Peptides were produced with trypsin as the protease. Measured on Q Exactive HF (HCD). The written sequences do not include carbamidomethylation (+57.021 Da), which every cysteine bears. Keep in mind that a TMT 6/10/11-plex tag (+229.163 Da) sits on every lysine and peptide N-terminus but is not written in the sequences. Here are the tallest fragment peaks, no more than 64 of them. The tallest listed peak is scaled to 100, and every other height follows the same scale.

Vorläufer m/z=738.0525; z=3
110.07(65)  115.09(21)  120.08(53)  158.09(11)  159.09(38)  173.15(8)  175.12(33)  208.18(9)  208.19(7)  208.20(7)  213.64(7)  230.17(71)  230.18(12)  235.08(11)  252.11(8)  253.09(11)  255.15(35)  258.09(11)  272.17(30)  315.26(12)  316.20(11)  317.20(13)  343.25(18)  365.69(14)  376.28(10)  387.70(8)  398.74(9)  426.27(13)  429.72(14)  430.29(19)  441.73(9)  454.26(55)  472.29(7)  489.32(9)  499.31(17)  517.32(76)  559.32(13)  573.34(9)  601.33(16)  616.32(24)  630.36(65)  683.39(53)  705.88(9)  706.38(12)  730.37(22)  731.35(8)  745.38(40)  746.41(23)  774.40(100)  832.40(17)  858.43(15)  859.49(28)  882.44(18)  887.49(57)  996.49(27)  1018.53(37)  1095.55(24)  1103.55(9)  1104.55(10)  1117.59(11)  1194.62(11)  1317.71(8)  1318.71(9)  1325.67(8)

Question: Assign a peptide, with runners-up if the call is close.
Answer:
- LSSPCIMVVNHDASSIPR	0.99

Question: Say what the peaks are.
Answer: y1 at 175.12; y2 at 272.17; y4 at 472.29; y5 at 559.32; y6 at 630.36; y7 at 745.38; y8 at 882.44; y8++ at 441.73; y9 at 996.49; y10 at 1095.55; y11 at 1194.62; y12 at 1325.67; b1 at 343.25; b2 at 430.29; b3 at 517.32; b5 at 774.40; b6 at 887.49; b7 at 1018.53; b8 at 1117.59; y1-NH3 at 158.09; y2-NH3 at 255.15; b3-H2O at 499.31; a1 at 315.26; a3 at 489.32; a5 at 746.41; a6 at 859.49; NH internal at 252.11; HD internal at 253.09; PC internal at 258.09; imm(H) at 110.07; whole tag at 230.17

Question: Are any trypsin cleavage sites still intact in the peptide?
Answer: Count: 0.